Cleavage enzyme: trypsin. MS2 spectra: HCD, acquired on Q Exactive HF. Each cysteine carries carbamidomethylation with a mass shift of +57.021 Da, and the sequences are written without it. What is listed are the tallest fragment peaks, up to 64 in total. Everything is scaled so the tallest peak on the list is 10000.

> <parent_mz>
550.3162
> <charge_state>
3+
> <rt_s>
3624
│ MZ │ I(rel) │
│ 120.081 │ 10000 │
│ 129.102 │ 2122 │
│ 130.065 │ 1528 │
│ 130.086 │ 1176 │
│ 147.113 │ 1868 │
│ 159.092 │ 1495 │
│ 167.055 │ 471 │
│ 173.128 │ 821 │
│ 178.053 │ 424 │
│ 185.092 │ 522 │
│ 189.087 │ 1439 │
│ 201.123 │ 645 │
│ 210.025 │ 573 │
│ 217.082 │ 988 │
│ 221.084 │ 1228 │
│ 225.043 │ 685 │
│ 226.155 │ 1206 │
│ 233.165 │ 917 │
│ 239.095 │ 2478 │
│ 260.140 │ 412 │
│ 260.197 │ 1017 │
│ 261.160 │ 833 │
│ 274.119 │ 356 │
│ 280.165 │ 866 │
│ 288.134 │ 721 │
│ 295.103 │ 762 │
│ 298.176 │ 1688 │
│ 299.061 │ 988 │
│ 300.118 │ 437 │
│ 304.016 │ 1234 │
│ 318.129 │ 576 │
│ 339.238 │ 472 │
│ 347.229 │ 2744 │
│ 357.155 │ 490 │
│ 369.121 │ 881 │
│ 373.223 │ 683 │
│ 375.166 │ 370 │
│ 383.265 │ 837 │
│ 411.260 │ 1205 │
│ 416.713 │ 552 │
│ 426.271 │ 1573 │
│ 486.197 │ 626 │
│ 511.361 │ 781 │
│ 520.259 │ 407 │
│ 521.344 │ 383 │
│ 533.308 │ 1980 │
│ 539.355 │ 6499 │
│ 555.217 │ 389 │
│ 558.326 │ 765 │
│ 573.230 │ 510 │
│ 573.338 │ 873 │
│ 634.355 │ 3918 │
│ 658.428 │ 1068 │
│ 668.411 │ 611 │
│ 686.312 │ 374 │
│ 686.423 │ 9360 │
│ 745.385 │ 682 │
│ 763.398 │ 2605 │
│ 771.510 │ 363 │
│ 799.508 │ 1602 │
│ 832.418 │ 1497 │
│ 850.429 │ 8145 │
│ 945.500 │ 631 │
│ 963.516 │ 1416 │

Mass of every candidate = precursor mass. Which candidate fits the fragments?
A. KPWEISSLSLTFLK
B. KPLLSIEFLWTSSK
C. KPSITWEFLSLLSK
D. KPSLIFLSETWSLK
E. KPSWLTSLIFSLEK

It's D: KPSLIFLSETWSLK. Matched b and y ion counts: 4 for A, 4 for B, 4 for C, 13 for D and 2 for E.

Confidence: 99%
Peak assignments: 120.08 Imm-F; 129.10 y_1-H2O; 130.09 y_1-NH3; 147.11 y_1; 159.09 Imm-W; 173.13 int. SL-CO; 185.09 int. PS; 189.09 int. SE-CO; 201.12 int. SL; 217.08 int. SE; 226.16 b_2; 233.17 int. IF-CO; 260.14 int. TW-CO; 260.20 y_2; 261.16 int. IF; 274.12 int. WS; 280.17 int. PSL-H2O; 288.13 int. TW; 298.18 int. PSL; 300.12 int. SET-H2O; 318.13 int. SET; 347.23 y_3; 357.16 int. TWS-H2O; 375.17 int. TWS; 411.26 int. PSLI; 416.71 y_7-H2O(2+); 426.27 b_4; 511.36 a_5; 521.34 b_5-H2O; 533.31 y_4; 539.36 b_5; 558.33 int. PSLIF; 634.36 y_5; 658.43 a_6; 668.41 b_6-H2O; 686.42 b_6; 745.39 y_6-H2O; 763.40 y_6; 771.51 a_7; 799.51 b_7; 832.42 y_7-H2O; 850.43 y_7; 945.50 y_8-H2O; 963.52 y_8